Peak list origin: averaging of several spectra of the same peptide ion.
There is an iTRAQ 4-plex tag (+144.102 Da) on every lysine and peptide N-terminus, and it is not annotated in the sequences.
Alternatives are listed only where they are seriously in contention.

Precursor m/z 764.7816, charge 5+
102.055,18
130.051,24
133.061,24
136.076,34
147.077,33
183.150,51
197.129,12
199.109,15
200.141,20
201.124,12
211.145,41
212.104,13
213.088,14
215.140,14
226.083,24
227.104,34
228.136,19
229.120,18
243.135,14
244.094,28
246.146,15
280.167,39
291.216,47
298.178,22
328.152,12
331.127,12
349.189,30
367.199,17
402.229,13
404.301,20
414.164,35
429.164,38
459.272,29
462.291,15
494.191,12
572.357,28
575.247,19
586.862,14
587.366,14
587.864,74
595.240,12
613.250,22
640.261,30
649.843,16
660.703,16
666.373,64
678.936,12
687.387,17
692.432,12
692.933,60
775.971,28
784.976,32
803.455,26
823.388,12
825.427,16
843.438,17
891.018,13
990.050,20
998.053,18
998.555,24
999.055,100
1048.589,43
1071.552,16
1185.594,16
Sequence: KSPSDVKPLPSPDTDVPLSSVEIENPETS(+79.97)DQ, probability 50% / KSPSDVKPLPSPDTDVPLSSVEIENPET(+79.97)SDQ, probability 10% / KSPSDVKPLPSPDTDVPLSS(+79.97)VEIENPETSDQ, probability 10% / KSPSDVKPLPSPDTDVPLS(+79.97)SVEIENPETSDQ, probability 10%
The site of the modification is ambiguous.
Annotated peaks, assuming the first: b15++ (999.06), b7++ (587.86), b15+++ (666.37), b9++ (692.93), b16++ (1048.59), int LPS-H2O (280.17), int PDTD (429.16), y1 (147.08), b11++ (784.98), y2-H2O (244.09), b11-H2O++ (775.97), b5 (803.46), y1-NH3 (130.05), int LPS (298.18), int PSPDTD (613.25), b15-H2O++ (990.05), imm E (102.06), b9+++ (462.29), b5++ (402.23), b13++ (891.02), int PET (328.15), y3-H3PO4 (331.13)

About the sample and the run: The sample derives from Plasmodium falciparum. Fragmentation | HCD.